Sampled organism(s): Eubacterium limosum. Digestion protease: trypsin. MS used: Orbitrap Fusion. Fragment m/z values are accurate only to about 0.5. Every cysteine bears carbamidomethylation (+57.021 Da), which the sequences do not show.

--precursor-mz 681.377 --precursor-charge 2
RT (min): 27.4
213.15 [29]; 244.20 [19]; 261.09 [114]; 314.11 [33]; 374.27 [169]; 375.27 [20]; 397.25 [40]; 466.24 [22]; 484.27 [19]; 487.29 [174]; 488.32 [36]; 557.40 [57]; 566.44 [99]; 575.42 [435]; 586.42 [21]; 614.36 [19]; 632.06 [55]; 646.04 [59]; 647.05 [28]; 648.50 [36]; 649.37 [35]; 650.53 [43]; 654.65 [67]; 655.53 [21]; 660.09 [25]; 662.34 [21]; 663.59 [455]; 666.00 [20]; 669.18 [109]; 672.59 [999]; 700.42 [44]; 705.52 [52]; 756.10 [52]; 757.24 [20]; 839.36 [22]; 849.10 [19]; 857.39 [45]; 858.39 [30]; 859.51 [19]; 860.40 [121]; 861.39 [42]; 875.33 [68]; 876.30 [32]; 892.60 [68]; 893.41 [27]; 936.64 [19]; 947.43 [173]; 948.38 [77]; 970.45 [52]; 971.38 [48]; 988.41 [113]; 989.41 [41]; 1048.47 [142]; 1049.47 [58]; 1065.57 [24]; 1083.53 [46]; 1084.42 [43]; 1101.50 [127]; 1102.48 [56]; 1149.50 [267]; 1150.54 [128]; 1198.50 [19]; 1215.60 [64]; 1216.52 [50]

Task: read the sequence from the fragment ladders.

The precursor has m/z 681.377 and charge 2+, which gives a neutral mass of 1360.739 Da.

Stepping through the y ions from the C-terminus, beginning from water plus a proton (19.018):
y2 261.09: +242.07 = perhaps E + L/I, or K/Q + N (order unknown)
y3 374.27: +113.18 = L/I
y4 487.29: +113.02 = L/I
y5 586.42: +99.13 = V
y6 700.42: +114.00 = N
y7 860.40: +159.98 = C(+57.02)
y8 947.43: +87.03 = S
y9 1048.47: +101.04 = T
y10 1149.50: +101.03 = T
From the final y ion to the whole peptide (MH+): 212.25 = perhaps D + P, or L/I + V (order unknown)

b ladder, read from the N-terminal end, beginning with a proton (1.007):
b2 213.15: +212.14 = perhaps D + P, or L/I + V (order unknown)
b3 314.11: +100.96 = T
b? 662.34: +348.23 = an unassigned stretch
b? 875.33: +212.99 = perhaps G + R, or N + V (order unknown)
b? 988.41: +113.08 = L/I
b? 1101.50: +113.09 = L/I
b? 1215.60: +114.10 = N
Interval from the last b ion to the full peptide (MH+ less H2O): 128.14 = K/Q

These singly charged ions give only part of the sequence: (212.14 Da)TTSCNVLLN(K/Q). L = Leu or Ile.

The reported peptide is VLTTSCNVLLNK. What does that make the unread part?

The gap of 212.14 is VL, calculated 212.152.
Peptide mass: 1360.738 Da (calculated).

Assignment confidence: very high, 99%
Ion assignments: y2 +NK 261.09 | y3 +L 374.27 | y4 +L 487.29 | y5 +V 586.42 | y6 +N 700.42 | y7 +C 860.40 | y8 +S 947.43 | y9 +T 1048.47 | y10 +T 1149.50 | y10^2 575.42 | b2 +VL 213.15 | b3 +T 314.11 | b6 +TSC 662.34 | b8 +NV 875.33 | b9 +L 988.41 | b10 +L 1101.50 | b11 +N 1215.60 | y10-H2O^2 566.44 | b4-H2O 397.25 | b5-H2O 484.27 | b8-H2O 857.39 | b9-H2O 970.45 | b10-H2O 1083.53 | b11-NH3 1198.50 | parent-H2O^2 672.59 | y3 M+1 375.27 | y4 M+1 488.32 | y7 M+1 861.39 | b8 M+1 876.30 | y8 M+1 948.38 | b9 M+1 989.41 | y9 M+1 1049.47 | b10 M+1 1102.48 | y10 M+1 1150.54 | b11 M+1 1216.52